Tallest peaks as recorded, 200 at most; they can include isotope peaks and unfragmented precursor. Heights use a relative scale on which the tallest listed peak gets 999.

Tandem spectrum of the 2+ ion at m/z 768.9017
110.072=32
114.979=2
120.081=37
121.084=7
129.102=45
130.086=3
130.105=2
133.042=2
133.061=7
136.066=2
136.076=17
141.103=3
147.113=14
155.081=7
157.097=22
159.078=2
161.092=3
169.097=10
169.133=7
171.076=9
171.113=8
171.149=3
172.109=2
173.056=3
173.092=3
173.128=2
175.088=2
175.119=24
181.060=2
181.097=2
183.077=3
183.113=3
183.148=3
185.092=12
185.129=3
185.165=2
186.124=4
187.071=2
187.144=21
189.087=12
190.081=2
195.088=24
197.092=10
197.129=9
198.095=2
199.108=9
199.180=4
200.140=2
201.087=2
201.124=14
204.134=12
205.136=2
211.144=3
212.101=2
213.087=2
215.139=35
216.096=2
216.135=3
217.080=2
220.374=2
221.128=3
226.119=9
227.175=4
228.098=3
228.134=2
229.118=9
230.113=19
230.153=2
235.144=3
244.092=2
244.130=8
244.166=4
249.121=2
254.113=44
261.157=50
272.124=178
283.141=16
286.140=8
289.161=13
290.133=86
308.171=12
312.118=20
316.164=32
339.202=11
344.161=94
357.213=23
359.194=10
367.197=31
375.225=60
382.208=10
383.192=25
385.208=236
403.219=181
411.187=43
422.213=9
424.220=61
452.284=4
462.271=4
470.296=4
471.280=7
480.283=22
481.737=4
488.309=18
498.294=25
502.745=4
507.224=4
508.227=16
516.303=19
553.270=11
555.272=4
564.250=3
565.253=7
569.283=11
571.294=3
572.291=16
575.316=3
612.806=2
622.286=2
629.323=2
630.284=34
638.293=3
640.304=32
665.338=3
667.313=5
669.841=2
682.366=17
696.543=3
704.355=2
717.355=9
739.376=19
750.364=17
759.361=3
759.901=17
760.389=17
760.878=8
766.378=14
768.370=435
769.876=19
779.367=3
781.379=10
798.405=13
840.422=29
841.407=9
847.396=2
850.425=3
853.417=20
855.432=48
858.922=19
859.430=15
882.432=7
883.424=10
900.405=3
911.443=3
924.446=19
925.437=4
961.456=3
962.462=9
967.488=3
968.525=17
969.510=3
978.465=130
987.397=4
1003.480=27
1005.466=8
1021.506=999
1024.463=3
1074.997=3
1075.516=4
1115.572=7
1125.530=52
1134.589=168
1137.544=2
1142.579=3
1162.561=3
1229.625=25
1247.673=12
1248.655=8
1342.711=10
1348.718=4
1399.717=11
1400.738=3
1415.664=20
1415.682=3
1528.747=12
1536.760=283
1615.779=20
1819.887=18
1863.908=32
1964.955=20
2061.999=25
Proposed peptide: STTIIPANVSSYQR
Estimated probability: 99%
Monoisotopic mass: 1535.7944 Da
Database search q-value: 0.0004
Order not fixed by the main ion series: S1-T2, S11-Q13
Marked peaks: 175.119 [y1+], 553.270 [y4+], 640.304 [y5+], 739.376 [y6+], 853.417 [y7+], 924.446 [y8+], 1021.506 [y9+], 1134.589 [y10+], 1247.673 [y11+], 1348.718 [y12+], 189.087 [b2+], 290.133 [b3+], 403.219 [b4+], 516.303 [b5+], 622.286 [y5-H2O+], 502.745 [y9-NH3++], 171.076 [b2-H2O+], 272.124 [b3-H2O+], 385.208 [b4-H2O+], 498.294 [b5-H2O+], 161.092 [a2+], 375.225 [a4+], 488.309 [a5+], 759.901 [parent-H2O++], 760.389 [parent-NH3++], 141.103 [int(PA-CO)], 169.097 [int(PA)], 183.148 [int(IP-CO)], 187.144 [int(TI-CO)], 197.129 [int(TI-H2O)], 199.180 [int(II-CO)], 211.144 [int(IP)], 215.139 [int(TI)], 227.175 [int(II)], 283.141 [int(PAN)], 382.208 [int(PANV)], 136.076 [imm(Y)]

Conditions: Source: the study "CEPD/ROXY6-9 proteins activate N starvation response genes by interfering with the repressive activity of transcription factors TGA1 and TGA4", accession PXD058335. Derived from Arabidopsis thaliana. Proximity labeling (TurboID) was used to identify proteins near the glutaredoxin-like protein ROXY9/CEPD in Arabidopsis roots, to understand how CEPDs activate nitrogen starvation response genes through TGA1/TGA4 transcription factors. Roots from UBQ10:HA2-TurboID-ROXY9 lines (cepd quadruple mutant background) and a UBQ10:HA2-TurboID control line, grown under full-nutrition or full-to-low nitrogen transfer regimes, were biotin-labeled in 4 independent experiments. Sample details: strain: Col-0; material: root; treatment: biotin 150 µM, 1 h; extract: streptavidin pull-down of biotinylated proteins. The peptides result from digestion with trypsin. These spectra were measured on Q Exactive HF. Where isotope peaks gave a fragment's charge, it was converted to its singly charged m/z.